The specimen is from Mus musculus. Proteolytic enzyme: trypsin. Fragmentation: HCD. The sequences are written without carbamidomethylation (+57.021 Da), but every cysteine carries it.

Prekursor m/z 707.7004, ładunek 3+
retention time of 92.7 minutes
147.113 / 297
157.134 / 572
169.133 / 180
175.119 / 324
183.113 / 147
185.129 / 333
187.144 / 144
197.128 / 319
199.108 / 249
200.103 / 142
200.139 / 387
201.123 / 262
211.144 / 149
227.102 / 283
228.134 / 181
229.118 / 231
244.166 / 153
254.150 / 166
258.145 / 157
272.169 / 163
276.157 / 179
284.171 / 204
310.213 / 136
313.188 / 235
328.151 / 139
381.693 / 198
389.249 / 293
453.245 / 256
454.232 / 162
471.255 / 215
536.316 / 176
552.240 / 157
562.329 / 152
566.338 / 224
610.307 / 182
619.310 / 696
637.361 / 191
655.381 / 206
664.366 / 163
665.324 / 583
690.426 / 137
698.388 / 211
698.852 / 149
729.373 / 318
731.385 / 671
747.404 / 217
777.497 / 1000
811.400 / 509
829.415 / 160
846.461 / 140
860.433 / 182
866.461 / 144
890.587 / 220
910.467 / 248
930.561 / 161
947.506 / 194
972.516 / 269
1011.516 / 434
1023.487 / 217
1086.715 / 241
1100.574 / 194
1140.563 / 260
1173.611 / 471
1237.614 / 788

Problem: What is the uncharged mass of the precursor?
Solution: 2120.079 Da, i.e. (m/z − 1.00728) × 3.

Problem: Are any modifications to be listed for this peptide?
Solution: Yes - oxidation on M14.

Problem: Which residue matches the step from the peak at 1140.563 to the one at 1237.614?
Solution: The gap amounts to 97.051; the matching residue is proline (P) at residue mass 97.053.

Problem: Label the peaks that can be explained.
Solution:
* 147.113 = y1
* 157.134 = a2
* 185.129 = b2
* 258.145 = y2-H2O
* 276.157 = y2
* 313.188 = b3
* 328.151 = int(TPE)
* 453.245 = b5-H2O
* 454.232 = b5-NH3
* 471.255 = b5
* 536.316 = y4
* 566.338 = b6-H2O
* 610.307 = y10-H2O²⁺
* 619.310 = y10²⁺
* 637.361 = b7-H2O
* 655.381 = b7
* 664.366 = y5
* 747.404 = y6-CH4SO
* 811.400 = y6
* 866.461 = b9-H2O
* 910.467 = y7
* 1011.516 = y8
* 1140.563 = y9
* 1173.611 = y10-CH4SO
* 1237.614 = y10

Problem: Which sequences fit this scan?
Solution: ALQGTIAQTPETVM(ox)QFLEK
Probability: 0.99
Could also be: -

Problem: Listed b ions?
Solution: b2, b3, b5 and b7.

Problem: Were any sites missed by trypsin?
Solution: Missed sites: 0.